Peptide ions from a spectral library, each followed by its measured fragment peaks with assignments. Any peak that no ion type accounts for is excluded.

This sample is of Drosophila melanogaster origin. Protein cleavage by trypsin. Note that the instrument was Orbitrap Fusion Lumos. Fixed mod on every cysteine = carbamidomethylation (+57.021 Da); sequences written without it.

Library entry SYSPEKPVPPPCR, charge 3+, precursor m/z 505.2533
136.075 22 Imm-Y
223.106 71 a2
251.102 16 b2
313.657 32 y5²⁺
355.197 8 int PEK
432.203 13 y3
475.764 7 y8²⁺
529.256 42 y4
588.814 16 y10²⁺
626.309 70 y5
822.428 100 y7
888.440 8 b8
1263.652 60 y11
How sure: very high

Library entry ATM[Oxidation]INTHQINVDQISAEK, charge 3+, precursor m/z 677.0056
173.092 12 b2
233.131 10 int M[Oxidation]I-CO
244.092 15 int DQ
261.127 11 int M[Oxidation]I
320.126 10 b3
434.223 19 y4
547.305 11 y5
691.349 14 y12²⁺
790.393 54 y7
855.436 58 y15²⁺
889.457 22 y8
928.956 9 y16²⁺
1003.502 39 y9
1596.800 62 y14
1856.905 100 y16
How sure: very high

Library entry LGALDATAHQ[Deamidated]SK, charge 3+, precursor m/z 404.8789
129.101 100 y1-H2O
130.086 23 y1-NH3
147.113 31 y1
171.114 15 b2
242.147 19 b3
363.186 19 y3
571.291 21 y5
672.331 22 y6
743.367 44 y7
858.395 80 y8
How sure: high